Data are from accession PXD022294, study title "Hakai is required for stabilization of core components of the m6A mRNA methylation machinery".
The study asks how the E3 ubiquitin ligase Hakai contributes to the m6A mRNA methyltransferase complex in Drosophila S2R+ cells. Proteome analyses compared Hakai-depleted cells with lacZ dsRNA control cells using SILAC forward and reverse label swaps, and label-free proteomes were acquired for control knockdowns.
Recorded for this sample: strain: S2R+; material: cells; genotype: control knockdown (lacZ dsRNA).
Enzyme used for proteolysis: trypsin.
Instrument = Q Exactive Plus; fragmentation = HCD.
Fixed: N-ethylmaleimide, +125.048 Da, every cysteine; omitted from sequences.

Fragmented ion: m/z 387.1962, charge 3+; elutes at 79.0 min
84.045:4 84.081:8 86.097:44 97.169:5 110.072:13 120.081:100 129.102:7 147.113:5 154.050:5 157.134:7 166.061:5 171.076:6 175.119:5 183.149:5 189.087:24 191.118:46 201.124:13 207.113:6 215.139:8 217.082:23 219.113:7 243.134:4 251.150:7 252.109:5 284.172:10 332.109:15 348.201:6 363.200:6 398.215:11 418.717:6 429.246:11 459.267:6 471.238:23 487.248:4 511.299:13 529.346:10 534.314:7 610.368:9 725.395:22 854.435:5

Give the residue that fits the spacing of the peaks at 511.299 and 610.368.
Here the gap is 99.069, a match for valine (V) with its residue mass of 99.068.

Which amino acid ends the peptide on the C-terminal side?
Lysine, i.e. K.

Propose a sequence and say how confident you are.
AFSEDVLNHK
Confidence: 99%

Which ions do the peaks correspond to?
{"immonium E-H2O": 84.045, "immonium K-NH3": 84.081, "immonium L/I": 86.097, "immonium H": 110.072, "immonium F": 120.081, "y1-H2O": 129.102, "y1": 147.113, "int. SE-CO": 189.087, "a2": 191.118, "int. SE": 217.082, "b2": 219.113, "int. NH": 252.109, "y2": 284.172, "int. SED": 332.109, "y6^2": 363.200, "y3": 398.215, "y7-H2O^2": 418.717, "y8^2": 471.238, "y4": 511.299, "y5": 610.368, "y6": 725.395, "y7": 854.435}

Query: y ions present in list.
y1, y2, y3, y4, y5, y6, y7 and y8.